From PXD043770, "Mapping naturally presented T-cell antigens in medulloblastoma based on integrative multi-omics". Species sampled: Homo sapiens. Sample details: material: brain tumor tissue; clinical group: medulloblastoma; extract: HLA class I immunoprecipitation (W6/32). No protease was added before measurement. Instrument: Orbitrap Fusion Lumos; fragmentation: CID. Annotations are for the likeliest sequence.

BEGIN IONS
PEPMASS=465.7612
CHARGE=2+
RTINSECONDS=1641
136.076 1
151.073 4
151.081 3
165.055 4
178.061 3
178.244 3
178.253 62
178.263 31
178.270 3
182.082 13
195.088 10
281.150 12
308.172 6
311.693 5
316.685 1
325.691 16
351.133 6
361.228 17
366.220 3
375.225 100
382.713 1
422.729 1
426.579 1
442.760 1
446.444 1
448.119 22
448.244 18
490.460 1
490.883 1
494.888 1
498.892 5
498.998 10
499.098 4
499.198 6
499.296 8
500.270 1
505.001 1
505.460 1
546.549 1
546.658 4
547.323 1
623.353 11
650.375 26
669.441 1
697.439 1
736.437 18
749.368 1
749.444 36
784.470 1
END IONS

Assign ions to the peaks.
136.076 imm(Y)
182.082 y1
195.088 b2
281.150 y2
308.172 b3
316.685 b6-H2O^2
325.691 b6^2
366.220 b7-H2O^2
375.225 b7^2
623.353 y5
650.375 b6
736.437 y6
749.444 b7

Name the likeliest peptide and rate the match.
{"GHIRSVVY": "very high, 98%"}

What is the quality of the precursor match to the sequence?
Referenced to the computed m/z of 465.7614, the error is -0.5 ppm.

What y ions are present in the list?
y1, y2, y5 and y6.

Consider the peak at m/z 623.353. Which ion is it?
Peak at m/z 623.353, assigned y5: the last 5 residues (RSVVY), charge 1+.